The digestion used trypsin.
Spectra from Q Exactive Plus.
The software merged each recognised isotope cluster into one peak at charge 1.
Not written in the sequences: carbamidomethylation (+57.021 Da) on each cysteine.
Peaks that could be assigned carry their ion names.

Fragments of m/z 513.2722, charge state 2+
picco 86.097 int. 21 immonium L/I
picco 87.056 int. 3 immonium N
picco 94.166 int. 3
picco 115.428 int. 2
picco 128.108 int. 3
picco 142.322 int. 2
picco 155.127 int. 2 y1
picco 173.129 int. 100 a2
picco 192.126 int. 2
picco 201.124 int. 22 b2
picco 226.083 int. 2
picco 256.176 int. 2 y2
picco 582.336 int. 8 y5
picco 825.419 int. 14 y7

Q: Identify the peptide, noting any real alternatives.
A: SIENPTQTK(+8), probability 99%

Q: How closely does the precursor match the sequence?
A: The error is +1.8 ppm relative to the theoretical m/z of 513.2713.

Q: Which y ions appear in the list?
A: y1, y2, y5 and y7.